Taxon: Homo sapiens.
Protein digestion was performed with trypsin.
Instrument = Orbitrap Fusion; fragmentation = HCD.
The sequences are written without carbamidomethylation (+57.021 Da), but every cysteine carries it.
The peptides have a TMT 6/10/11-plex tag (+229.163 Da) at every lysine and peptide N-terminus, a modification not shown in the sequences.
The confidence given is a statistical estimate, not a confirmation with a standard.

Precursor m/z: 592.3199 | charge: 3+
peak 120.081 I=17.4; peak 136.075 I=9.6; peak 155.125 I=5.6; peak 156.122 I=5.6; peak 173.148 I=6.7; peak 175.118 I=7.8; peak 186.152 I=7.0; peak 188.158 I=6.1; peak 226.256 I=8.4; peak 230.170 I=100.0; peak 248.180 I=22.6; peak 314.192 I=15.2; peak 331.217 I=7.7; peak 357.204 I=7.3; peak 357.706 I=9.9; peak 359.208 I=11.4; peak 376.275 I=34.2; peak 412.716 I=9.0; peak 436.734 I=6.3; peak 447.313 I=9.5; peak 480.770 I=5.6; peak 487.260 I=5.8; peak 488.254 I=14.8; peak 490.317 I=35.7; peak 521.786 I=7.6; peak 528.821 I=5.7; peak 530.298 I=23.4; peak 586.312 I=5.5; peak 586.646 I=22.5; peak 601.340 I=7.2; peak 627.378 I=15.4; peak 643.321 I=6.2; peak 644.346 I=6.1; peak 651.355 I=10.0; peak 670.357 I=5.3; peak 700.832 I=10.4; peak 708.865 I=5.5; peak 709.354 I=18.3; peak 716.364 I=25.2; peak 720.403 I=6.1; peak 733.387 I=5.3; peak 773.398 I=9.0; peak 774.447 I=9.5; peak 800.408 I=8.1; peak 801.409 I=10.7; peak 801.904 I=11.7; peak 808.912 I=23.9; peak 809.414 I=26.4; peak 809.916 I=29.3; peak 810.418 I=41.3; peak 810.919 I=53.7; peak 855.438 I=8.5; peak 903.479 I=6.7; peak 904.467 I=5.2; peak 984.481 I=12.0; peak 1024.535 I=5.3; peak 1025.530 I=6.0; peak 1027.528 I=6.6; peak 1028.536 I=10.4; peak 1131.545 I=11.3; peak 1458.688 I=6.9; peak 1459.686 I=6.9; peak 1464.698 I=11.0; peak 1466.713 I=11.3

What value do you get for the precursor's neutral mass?
The m/z less the proton mass (1.00728), all multiplied by 3, is 1773.938 Da.

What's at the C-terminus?
That is lysine (K).

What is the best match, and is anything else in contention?
  EEIDREFHNK (confidence 0.99)

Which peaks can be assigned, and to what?
imm(F)	120.081
cleaved tag	230.170
y3²⁺	314.192
a1	331.217
b1	359.208
y1	376.275
b5²⁺	436.734
b2	488.254
y2	490.317
y6-NH3²⁺	521.786
y6²⁺	530.298
p-H2O³⁺	586.312
p-NH3³⁺	586.646
b3	601.340
y3	627.378
b8²⁺	643.321
y8²⁺	644.346
y9²⁺	708.865
b4	716.364
y4	774.447
b5-NH3	855.438
y5	903.479
b6-NH3	984.481
b7-NH3	1131.545

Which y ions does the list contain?
y1, y2, y3, y4, y5, y6, y8 and y9.

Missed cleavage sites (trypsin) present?
After R5; 1 in total.

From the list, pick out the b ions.
b1, b2, b3, b4, b5 and b8.

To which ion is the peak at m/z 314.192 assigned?
The peak at m/z 314.192 comes from y3²⁺, that is, the last 3 residues (HNK), charge 2+.